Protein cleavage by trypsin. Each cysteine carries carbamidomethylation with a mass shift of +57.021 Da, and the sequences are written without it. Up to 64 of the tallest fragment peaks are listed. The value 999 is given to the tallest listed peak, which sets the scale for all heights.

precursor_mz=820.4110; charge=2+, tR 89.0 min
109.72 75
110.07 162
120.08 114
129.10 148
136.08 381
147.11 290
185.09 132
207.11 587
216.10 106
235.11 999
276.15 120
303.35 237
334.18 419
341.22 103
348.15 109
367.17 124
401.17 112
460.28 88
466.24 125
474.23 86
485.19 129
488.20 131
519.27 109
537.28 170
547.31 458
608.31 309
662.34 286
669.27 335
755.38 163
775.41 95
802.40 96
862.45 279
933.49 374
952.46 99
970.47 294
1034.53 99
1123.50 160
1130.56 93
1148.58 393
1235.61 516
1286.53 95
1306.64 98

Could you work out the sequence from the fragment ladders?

The neutral mass calculated from the precursor m/z 820.4110 and charge 2+ is 1638.807 Da.

From the C-terminus, the y series, with water plus one proton (19.018) as its origin:
y1 147.11: +128.09 = K
y2 276.15: +129.04 = E
y4 460.28: +184.13 = a gap, perhaps A + L/I
y5 547.31: +87.03 = S
y6 662.34: +115.03 = D
y7 775.41: +113.07 = L/I
y8 862.45: +87.04 = S
y9 933.49: +71.04 = A
y10 1034.53: +101.04 = T
y ion 1148.58: +114.05 = a mass that would fit N, or G + G
y ion 1235.61: +87.03 = S
y ion 1306.64: +71.03 = A
From the end of the y ladder to the whole peptide (MH+): 333.17 = a stretch of undetermined residues

b-ion ladder, read starting at the N-terminus, from a single proton (1.007):
b2 235.11: +234.10 = a gap, perhaps A + Y, or F + S, or H + P
b3 334.18: +99.07 = V

Reading, N- to C-terminus: <234.10>VAS<114.05>TASLDS<184.13>EK (unresolved stretches are given as masses). L = Leu or Ile.

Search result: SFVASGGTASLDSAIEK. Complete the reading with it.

- SF: calculated 234.100, observed 234.10
- GG: calculated 114.043, observed 114.05
- AI: calculated 184.121, observed 184.13
The peptide's calculated mass is 1638.810 Da.

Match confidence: 0.99
Fragment matches:
120.08 imm(F)
129.10 y1-H2O
147.11 y1
207.11 a2
216.10 int(ASG)
235.11 b2
276.15 y2
334.18 b3
460.28 y4
474.23 b5-H2O
537.28 y11-H2O++
547.31 y5
662.34 y6
775.41 y7
862.45 y8
933.49 y9
1034.53 y10
1130.56 y12-H2O
1148.58 y12
1235.61 y13
1306.64 y14